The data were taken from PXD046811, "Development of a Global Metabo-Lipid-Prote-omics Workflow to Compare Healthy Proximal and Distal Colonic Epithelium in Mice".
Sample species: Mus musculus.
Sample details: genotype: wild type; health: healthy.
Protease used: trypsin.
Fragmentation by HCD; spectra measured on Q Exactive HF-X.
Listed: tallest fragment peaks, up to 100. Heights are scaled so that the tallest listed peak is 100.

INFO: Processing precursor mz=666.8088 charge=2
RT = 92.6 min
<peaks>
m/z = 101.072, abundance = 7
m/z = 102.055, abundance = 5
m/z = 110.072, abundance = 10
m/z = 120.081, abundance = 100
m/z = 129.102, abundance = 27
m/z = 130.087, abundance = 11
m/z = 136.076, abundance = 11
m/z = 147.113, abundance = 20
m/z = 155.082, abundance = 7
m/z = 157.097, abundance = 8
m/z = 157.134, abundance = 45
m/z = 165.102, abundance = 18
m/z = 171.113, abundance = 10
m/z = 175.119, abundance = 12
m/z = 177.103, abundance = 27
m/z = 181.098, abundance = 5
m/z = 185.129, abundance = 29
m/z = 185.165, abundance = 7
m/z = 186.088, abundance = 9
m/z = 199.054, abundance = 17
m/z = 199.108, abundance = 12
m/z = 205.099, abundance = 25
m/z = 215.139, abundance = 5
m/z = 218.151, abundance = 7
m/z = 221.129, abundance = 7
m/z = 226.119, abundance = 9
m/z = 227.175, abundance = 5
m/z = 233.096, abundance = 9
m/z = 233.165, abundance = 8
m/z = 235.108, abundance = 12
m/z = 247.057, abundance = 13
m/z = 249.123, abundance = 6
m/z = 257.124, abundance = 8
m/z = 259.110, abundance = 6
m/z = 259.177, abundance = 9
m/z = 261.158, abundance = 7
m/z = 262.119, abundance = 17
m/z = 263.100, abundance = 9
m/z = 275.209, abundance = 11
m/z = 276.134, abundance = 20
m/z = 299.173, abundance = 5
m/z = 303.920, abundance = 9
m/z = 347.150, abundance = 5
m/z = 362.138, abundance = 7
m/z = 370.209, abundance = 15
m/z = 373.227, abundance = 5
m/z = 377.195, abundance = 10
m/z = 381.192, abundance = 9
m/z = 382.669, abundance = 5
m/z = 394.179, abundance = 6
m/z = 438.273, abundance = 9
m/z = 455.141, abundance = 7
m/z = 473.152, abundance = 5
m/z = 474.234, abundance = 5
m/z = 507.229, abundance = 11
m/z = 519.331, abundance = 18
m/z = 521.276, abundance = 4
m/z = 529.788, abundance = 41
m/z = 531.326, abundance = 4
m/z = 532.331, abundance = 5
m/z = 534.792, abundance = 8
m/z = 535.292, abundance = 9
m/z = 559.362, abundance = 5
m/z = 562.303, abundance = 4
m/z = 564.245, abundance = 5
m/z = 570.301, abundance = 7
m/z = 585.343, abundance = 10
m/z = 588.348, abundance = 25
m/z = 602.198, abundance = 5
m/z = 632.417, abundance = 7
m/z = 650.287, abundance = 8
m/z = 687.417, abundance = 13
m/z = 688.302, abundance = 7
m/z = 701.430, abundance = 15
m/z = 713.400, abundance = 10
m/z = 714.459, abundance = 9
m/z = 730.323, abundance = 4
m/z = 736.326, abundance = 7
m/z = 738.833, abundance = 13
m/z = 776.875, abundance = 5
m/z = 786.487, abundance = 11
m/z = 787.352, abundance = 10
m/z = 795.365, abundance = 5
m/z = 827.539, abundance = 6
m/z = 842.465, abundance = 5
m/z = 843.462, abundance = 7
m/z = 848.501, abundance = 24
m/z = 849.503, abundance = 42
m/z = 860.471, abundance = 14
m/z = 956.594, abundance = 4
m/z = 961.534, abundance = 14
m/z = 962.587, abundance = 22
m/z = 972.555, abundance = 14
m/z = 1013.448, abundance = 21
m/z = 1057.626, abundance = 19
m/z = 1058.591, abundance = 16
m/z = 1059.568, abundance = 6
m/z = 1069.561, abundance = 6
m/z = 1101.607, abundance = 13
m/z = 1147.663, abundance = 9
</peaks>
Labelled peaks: 120.081: imm(F); 529.788: y8^2; 129.102: y1-H2O; 147.113: y1; 860.471: y6; 247.057: a2; 136.076: imm(Y); 130.087: y1-NH3; 275.209: y2; 585.343: y4; 713.400: y5; 438.273: y3; 455.141: b4-H2O; 101.072: imm(Q); 474.234: internal PTFQ; 473.152: b4; 521.276: y8-NH3^2
First choice: C(pyrocam)MPTFQFYKK
Conf.: 0.75
Measured neutral mass: 1331.603 Da